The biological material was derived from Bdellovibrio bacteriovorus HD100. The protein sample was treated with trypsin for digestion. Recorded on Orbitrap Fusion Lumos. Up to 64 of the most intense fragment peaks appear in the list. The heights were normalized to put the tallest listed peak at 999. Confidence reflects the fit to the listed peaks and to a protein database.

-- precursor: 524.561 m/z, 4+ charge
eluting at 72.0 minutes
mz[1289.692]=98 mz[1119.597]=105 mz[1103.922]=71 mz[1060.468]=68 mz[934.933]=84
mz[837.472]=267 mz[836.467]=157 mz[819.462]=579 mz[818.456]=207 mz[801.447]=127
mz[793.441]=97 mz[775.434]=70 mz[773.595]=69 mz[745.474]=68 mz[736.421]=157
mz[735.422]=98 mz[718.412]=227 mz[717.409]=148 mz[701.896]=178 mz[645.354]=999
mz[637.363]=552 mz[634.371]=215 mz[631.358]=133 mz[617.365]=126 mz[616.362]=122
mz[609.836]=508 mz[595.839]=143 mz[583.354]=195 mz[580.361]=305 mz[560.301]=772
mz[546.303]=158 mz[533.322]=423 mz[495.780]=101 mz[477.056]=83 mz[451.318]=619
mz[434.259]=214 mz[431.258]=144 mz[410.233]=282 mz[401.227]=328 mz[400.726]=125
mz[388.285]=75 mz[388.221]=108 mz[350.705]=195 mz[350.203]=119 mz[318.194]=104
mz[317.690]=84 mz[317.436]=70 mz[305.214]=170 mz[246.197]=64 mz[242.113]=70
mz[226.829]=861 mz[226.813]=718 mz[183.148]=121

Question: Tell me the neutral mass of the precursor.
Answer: M = (m/z − 1.00728) × 4 = 2094.215 Da.

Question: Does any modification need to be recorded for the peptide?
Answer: The answer is yes: a TMTpro tag on the N-terminus and a TMTpro tag on K13.

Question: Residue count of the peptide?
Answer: The peptide is 13 residues long.

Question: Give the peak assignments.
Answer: 645.354 = b9(2+), 560.301 = b7(2+), 451.318 = y1, 609.836 = b8(2+), 580.361 = y2, 701.896 = b10(2+), 305.214 = cleaved tag, 431.258 = b5(2+), 1119.597 = b7, 495.780 = b6(2+), 1289.692 = b9

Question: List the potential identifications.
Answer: [+304.2071]-RALTDEEVALLEK[+304.2071] [99%]